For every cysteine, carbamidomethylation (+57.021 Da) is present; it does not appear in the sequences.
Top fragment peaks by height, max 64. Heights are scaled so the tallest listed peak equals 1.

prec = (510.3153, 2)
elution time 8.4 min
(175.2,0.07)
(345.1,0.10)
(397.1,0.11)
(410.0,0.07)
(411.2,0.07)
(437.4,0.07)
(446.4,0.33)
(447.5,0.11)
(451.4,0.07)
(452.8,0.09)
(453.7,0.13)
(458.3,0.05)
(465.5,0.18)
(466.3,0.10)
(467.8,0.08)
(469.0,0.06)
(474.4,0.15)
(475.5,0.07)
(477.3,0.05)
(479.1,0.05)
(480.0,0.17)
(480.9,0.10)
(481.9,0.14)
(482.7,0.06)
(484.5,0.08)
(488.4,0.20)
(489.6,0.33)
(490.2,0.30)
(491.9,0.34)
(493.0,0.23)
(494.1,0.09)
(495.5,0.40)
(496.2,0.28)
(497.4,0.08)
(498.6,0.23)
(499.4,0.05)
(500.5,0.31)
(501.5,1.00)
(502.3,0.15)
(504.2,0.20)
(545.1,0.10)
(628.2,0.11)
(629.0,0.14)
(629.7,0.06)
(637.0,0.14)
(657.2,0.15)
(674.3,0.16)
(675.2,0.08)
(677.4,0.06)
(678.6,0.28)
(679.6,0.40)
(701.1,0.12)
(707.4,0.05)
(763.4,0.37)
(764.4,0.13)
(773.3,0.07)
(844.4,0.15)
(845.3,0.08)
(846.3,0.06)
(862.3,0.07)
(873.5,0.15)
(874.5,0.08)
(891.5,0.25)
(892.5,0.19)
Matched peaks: y7 (763.4); y8 +K (891.5); y8++ (446.4); b4 (477.3); b6 +VT (677.4); b8 +PV (873.5); prec-H2O++ (501.5); y7 13C (764.4); b8 13C (874.5)
Rank 1: KKGYVTPVK, probability 95%
PTMs: none | Calculated mass: 1018.6175 Da | Bonds covered: 5 of 8 | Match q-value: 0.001 | Organism: Mus musculus | Observed mass: 1018.616 Da

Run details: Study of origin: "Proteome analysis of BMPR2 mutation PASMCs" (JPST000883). Source species: Mus musculus. Recorded for this sample: material: pulmonary artery smooth muscle cells; genotype: BMPR2 mutant, PERK conditional knockout; treatment: hypoxia. Cleaved with trypsin. Data acquired on Orbitrap Fusion ETD. Low-resolution MS/MS; allow 0.5 m/z on fragment masses.